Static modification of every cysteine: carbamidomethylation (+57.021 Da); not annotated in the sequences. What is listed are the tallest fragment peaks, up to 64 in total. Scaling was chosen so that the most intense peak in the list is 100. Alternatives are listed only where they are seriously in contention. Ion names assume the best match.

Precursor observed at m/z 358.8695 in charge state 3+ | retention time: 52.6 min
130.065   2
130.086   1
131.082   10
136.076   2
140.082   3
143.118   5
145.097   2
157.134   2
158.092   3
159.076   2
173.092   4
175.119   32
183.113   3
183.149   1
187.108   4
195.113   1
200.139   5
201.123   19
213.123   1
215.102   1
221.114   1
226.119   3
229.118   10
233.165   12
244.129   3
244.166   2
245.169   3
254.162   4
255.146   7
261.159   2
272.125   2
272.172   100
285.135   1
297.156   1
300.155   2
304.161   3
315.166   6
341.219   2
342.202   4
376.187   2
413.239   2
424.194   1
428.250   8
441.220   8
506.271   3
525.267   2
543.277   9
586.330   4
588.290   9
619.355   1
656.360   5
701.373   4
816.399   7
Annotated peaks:
| m/z | ion |
|---|---|
| 175.119 | y1 |
| 272.172 | y2 |
| 586.330 | y5 |
| 261.159 | b2 |
| 376.187 | b3 |
| 158.092 | y1-NH3 |
| 254.162 | y2-H2O |
| 255.146 | y2-NH3 |
| 233.165 | a2 |
| 200.139 | internal AK |
| 201.123 | internal LD-CO |
| 229.118 | internal LD |
| 244.129 | internal KD |
| 300.155 | internal DLA |
| 315.166 | internal AKD |
| 342.202 | internal LDL |
| 413.239 | internal LDLA |
| 428.250 | internal DLAK |
Best candidate: FLDLAKDPR
ID confidence: 98%
Modifications: none | Mass error: -0.3 ppm | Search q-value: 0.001 | From protein: IAA-amino acid hydrolase ILR1-like 4 (KK1_013758, A0A151SU81) | Species: Cajanus cajan | Residues the ladder does not order: F1-L2, A5-D7
Apparently also in the isolation window: SAVDLFHER, charge 3, m/z 358.52; its peaks: b2 159.076, y2 304.161, y3 441.220, y4 588.290, y5 701.373, y6 816.399

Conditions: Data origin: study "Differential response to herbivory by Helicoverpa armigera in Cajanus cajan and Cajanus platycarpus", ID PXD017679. Species of origin: Cajanus cajan. Leaf proteomes of pod borer susceptible Cajanus cajan and resistant wild relative Cajanus platycarpus are compared after Helicoverpa armigera herbivory. The design likely includes control and herbivore-fed leaves at time points such as 96 h. Sample details: material: leaf. The digestion used trypsin. Recorded on Q Exactive HF.